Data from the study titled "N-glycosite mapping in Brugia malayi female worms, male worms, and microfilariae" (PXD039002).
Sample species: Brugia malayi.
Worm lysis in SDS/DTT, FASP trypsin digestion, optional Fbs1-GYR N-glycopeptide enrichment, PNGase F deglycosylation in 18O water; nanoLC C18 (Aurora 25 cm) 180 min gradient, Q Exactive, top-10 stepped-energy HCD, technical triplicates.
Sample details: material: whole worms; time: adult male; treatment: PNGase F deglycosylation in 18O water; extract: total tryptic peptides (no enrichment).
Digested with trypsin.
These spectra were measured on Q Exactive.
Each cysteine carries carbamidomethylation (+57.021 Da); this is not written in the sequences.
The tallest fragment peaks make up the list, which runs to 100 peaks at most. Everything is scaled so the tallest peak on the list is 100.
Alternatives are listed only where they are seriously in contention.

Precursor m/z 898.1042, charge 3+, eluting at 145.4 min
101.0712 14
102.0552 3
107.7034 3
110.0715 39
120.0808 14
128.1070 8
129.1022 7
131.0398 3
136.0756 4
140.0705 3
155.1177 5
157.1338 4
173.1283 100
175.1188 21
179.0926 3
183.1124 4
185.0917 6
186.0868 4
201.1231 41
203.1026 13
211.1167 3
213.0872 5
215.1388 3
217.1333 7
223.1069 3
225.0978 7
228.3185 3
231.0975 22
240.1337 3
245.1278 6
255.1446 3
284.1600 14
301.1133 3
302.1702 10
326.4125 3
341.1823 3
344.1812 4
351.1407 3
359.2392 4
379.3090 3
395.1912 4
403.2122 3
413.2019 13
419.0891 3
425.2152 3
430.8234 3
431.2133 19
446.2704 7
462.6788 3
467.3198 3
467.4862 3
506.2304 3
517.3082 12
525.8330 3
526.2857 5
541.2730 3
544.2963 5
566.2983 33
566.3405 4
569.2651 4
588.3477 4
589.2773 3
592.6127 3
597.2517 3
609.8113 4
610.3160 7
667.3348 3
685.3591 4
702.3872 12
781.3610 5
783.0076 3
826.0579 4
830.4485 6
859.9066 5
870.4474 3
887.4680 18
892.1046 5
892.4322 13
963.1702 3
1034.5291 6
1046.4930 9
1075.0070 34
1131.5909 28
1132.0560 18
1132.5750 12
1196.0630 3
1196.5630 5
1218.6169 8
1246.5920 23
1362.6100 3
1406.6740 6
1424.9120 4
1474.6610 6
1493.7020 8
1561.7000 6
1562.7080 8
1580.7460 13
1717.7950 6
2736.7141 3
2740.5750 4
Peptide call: TVTEIGSSSLHSSGMSPFGQNAASAIR [confident, 99%]
Modifications: none | Chemical formula: C112H182N34O41S | Intensity explained: 77% | Measured neutral mass: 2691.291 Da | Order not fixed by the main ion series: T1-V2, S7-L10, G14-M15, A25-I26
Annotation: 175.12 [y1], 359.24 [y3], 446.27 [y4], 517.31 [y5], 588.35 [y6], 702.39 [y7], 830.45 [y8], 887.47 [y9], 1034.53 [y10], 1131.59 [y11], 566.30 [y11(2+)], 1218.62 [y12], 609.81 [y12(2+)], 1406.67 [y14], 1493.70 [y15], 1580.75 [y16], 1717.80 [y17], 1046.49 [y21(2+)], 1075.01 [y22(2+)], 1196.06 [y24(2+)], 1246.59 [y25(2+)], 201.12 [b2], 302.17 [b3], 431.21 [b4], 544.30 [b5], 1561.70 [b16], 781.36 [b16(2+)], 685.36 [y7-NH3], 870.45 [y9-NH3], 183.11 [b2-H2O], 284.16 [b3-H2O], 413.20 [b4-H2O], 526.29 [b5-H2O], 173.13 [a2], 892.10 [parent-H2O(3+)], 892.43 [parent-NH3(3+)], 185.09 [int SP], 186.09 [int GQ], 203.10 [int TE-CO], 213.09 [int TE-H2O], 217.13 [int PF-CO], 225.10 [int HS], 231.10 [int TE], 245.13 [int PF], 344.18 [int TEI], 425.22 [int SSLH], 101.07 [immonium Q], 102.06 [immonium E], 110.07 [immonium H], 120.08 [immonium F], 1196.56 [y24(2+) M+1], 1562.71 [b16 M+1]